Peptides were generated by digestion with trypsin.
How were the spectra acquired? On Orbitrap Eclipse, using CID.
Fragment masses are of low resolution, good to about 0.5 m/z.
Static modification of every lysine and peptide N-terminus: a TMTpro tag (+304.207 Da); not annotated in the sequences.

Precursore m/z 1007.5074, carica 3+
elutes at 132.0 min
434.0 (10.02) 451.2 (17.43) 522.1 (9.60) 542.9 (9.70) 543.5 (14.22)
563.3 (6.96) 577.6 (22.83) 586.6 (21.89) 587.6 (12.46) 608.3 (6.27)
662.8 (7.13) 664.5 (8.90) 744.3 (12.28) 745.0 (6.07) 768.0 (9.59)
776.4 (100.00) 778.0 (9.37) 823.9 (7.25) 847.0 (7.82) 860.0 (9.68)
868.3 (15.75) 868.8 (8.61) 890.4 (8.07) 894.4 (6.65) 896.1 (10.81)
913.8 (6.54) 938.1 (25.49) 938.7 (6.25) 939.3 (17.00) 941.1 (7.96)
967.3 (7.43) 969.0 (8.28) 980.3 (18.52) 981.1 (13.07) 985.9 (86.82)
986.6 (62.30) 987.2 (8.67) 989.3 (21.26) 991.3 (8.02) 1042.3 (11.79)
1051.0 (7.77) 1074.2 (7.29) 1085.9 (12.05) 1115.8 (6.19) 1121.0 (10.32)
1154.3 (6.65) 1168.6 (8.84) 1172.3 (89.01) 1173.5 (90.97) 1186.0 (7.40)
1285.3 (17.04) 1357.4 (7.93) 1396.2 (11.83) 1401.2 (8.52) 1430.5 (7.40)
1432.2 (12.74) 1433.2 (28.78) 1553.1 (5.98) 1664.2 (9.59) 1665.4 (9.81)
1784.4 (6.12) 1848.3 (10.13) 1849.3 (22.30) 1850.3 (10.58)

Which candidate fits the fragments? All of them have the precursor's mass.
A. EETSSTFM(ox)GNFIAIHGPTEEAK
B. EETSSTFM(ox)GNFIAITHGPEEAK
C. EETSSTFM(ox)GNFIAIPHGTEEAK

Select C (EETSSTFM(ox)GNFIAIPHGTEEAK). Matched b and y ions by option: 13 for A, 13 for B and 15 for C.

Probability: 99%
Peak labels:
451.2 → y(1)
522.1 → y(2)
938.1 → y(6)
1172.3 → y(8)
586.6 → y(8)(2+)
894.4 → y(14)(2+)
434.0 → b(1)
563.3 → b(2)
543.5 → b(7)(2+)
776.4 → b(11)(2+)
868.3 → b(13)(2+)
1042.3 → b(16)(2+)
1121.0 → b(18)(2+)
1186.0 → b(19)(2+)
1154.3 → y(8)-H2O
823.9 → b(12)-H2O(2+)